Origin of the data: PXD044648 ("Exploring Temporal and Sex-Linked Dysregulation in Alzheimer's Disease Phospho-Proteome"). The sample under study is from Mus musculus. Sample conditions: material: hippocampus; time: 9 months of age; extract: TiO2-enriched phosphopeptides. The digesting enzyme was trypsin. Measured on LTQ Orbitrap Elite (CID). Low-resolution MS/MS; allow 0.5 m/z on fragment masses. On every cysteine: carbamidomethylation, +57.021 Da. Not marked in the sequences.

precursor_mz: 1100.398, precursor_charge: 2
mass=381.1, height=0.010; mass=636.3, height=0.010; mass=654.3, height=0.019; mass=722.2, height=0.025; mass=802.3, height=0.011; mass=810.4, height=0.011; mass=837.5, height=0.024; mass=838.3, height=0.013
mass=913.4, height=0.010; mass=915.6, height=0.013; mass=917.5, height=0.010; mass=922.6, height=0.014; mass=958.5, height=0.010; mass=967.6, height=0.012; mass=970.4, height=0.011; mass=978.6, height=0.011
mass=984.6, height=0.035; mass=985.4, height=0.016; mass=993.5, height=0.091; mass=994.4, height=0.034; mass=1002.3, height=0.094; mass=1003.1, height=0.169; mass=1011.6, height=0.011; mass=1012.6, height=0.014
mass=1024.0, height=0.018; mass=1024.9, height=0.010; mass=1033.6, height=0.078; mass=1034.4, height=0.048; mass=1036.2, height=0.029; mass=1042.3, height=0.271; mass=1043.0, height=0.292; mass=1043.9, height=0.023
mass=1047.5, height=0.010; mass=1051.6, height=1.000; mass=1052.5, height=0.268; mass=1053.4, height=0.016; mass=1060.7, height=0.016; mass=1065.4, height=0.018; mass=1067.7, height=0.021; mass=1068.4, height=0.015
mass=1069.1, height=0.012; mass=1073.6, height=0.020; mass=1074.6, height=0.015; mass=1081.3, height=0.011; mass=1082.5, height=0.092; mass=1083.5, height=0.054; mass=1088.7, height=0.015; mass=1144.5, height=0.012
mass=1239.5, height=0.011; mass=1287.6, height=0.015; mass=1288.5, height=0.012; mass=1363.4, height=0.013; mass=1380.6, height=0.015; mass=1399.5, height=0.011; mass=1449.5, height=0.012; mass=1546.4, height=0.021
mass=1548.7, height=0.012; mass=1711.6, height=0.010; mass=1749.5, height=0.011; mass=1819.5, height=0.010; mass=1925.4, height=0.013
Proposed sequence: APLVASDSS[Phospho]SSGGS[Phospho]DSEDDEK, unlikely; APLVASDSSSS[Phospho]GGS[Phospho]DSEDDEK, unlikely; APLVASDS[Phospho]SSSGGS[Phospho]DSEDDEK, unlikely; APLVASDSSS[Phospho]SGGS[Phospho]DSEDDEK, unlikely
Fragment assignments (top candidate): 722.2: y6 | 837.5: y7 | 1546.4: y14 | 1082.5: b11 | 1363.4: b14 | 810.4: b9-H3PO4 | 984.6: b11-H3PO4 | 1380.6: b15-H3PO4 | 1711.6: b18-H3PO4 | 1051.6: precursor-H3PO4²⁺ | 838.3: y7+i | 985.4: b11-H3PO4+i | 1083.5: b11+i